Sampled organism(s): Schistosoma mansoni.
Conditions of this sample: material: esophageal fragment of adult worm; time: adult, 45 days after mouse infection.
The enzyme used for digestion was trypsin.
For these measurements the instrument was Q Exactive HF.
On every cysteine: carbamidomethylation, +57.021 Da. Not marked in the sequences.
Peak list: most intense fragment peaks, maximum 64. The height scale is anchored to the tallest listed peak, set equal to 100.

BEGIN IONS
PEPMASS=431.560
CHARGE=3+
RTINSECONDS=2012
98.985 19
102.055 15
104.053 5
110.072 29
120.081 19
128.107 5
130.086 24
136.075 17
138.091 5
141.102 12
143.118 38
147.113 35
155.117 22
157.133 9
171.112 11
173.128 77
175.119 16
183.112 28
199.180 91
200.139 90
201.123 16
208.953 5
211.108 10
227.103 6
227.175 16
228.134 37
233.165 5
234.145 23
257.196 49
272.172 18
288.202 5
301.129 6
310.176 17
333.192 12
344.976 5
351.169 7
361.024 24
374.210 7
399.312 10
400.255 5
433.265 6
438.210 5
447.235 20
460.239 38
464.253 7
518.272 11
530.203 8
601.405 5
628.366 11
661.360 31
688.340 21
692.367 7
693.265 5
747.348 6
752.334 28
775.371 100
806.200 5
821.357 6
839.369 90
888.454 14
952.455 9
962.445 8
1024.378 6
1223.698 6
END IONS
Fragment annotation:
| m/z | ion |
|---|---|
| 147.113 | y1 |
| 310.176 | y2 |
| 447.235 | y3 |
| 518.272 | y4 |
| 752.334 | y6 |
| 839.369 | y7 |
| 952.455 | y8 |
| 227.175 | b2 |
| 628.366 | b6 |
| 130.086 | y1-NH3 |
| 688.340 | y6-CH4SO |
| 775.371 | y7-CH4SO |
| 821.357 | y7-H2O |
| 888.454 | y8-CH4SO |
| 199.180 | a2 |
| 104.053 | imm(M) |
| 110.072 | imm(H) |
| 136.075 | imm(Y) |
Putative peptide: IINLSSM(ox)AHYK
Assignment confidence: very strong
PTMs: oxidation on M7
Elemental formula: C57H93N15O17S
Calculated monoisotopic mass: 1291.6595 Da
Bond coverage: 9 of 10
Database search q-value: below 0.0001
From protein: Retinol dehydrogenase 12 (A0A3Q0KVF6)
Species: Schistosoma mansoni
Observed mass: 1291.658 Da